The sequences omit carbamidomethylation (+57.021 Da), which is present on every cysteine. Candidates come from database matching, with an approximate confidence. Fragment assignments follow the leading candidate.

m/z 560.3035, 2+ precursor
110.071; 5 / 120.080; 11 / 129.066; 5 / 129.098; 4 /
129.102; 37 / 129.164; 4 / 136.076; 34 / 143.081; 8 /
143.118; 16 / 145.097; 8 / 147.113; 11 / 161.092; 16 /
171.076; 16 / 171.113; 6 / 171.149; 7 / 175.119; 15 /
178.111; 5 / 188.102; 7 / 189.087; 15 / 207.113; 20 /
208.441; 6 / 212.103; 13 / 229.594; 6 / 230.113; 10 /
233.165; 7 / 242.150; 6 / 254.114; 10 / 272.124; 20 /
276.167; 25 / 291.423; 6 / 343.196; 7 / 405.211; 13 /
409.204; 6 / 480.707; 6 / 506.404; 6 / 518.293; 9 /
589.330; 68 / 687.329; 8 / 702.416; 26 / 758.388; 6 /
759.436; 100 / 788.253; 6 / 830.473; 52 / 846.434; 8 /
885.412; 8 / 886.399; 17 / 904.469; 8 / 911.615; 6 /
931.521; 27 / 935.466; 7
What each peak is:
* 759.44 = y7
* 589.33 = y5
* 830.47 = y8
* 931.52 = y9
* 702.42 = y6
* 276.17 = y2
* 272.12 = b3-H2O
* 171.08 = b2-H2O
* 161.09 = a2
* 143.12 = int GI-CO
* 175.12 = y1
* 189.09 = b2
* 212.10 = int TAG-H2O
* 405.21 = y3
* 230.11 = int TAG
* 518.29 = y4
* 343.20 = y6-NH3^2
* 171.11 = int GI
* 242.15 = int AGI
* 129.07 = int AG
Peptide: TSTAGIAIETR
Confidence: very strong
Close rivals: none close
Elemental formula: C46H82N14O18
Bond coverage: 9 of 10
From protein: Isocitrate dehydrogenase [NADP] (Fjoh_2181, A5FHV4)
Location: 31-41
Stretches of unproven order: T1-S2

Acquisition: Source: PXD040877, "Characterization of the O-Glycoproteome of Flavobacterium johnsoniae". The sample was sourced from Flavobacterium johnsoniae UW101. The sample: strain: UW101; extract: SDS-PAGE gel bands, trypsin digest. Proteins were cut into peptides with trypsin. Source instrument: Orbitrap Fusion Lumos.